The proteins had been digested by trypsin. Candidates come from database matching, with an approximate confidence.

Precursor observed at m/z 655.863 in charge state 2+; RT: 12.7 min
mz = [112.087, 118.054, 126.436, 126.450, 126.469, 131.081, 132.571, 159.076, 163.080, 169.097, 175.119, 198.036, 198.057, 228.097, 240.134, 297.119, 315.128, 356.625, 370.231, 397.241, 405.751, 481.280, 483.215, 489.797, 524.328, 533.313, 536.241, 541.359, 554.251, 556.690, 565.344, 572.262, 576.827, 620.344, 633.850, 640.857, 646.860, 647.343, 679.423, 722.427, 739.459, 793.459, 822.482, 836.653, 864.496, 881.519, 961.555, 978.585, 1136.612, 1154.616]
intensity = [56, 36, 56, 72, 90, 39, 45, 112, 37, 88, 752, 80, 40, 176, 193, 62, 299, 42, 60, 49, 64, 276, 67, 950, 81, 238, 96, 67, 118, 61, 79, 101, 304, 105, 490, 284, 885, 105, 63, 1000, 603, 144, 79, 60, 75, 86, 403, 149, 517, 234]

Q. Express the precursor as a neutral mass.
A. Neutral mass = 2 × (m/z − 1.00728) = 1309.711 Da.

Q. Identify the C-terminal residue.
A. R, arginine.

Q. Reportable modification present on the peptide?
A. Modifications to report: none.

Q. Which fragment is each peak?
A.
  175.119 y1
  541.359 y4
  739.459 y6
  370.231 y6²⁺
  405.751 y7²⁺
  978.585 y9
  489.797 y9²⁺
  533.313 y10²⁺
  576.827 y11²⁺
  620.344 y12²⁺
  159.076 b2
  572.262 b7
  1136.612 b12
  524.328 y4-NH3
  722.427 y6-NH3
  397.241 y7-NH3²⁺
  961.555 y9-NH3
  481.280 y9-NH3²⁺
  228.097 b3-H2O
  315.128 b4-H2O
  483.215 b6-H2O
  554.251 b7-H2O
  131.081 a2
  646.860 prec-H2O²⁺
  647.343 prec-NH3²⁺
  169.097 int(PA)
  240.134 int(PAA)
  565.344 int(PTPLR)
  112.087 immonium R-NH3

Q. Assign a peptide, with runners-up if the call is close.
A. ASSSPAAPTPLRR - secure

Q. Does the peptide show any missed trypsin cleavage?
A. The missed-cleavage count is 1, with no cut after R12.

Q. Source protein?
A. HECT-type E3 ubiquitin transferase (SMACR_06263, A0A8S8ZDN5), residues 311 to 323.

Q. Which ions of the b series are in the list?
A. b2, b7 and b12.

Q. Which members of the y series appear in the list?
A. y1, y4, y6, y7, y9, y10, y11 and y12.